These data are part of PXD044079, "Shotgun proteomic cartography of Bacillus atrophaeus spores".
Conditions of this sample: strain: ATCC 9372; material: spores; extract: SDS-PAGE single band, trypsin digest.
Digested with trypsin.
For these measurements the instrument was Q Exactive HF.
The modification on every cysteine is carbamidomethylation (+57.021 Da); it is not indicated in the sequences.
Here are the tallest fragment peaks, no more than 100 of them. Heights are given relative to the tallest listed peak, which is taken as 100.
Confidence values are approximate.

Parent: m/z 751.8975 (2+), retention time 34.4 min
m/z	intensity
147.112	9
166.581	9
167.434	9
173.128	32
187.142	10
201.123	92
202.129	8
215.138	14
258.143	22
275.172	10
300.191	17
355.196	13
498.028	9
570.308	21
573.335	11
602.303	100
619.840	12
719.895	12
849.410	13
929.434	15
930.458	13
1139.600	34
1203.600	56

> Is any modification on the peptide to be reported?
Yes - oxidation on M7.

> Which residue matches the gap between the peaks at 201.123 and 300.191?
They sit 99.068 apart, and that matches valine (V) (residue mass 99.068).

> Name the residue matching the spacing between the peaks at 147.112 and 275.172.
The observed gap, 128.060, agrees with the residue mass of glutamine (Q), 128.059.

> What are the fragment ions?
147.112 is y1 +K, 275.172 is y2 +Q, 573.335 is y5 +AQV, 849.410 is y7 +M(ox)E, 1203.600 is y10 +PEK, 602.303 is y10^2, 201.123 is b2 +SL, 300.191 is b3 +V, 930.458 is b8, 258.143 is y2-17, 1139.600 is y10-64, 570.308 is y10-64^2, 173.128 is a2, 719.895 is precursor-64^2, 355.196 is int(PEK), 202.129 is b2 isotope

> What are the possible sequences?
SLVPEKM(ox)EAQVQK - near certain, 99%

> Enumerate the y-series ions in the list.
y1, y2, y5, y7 and y10.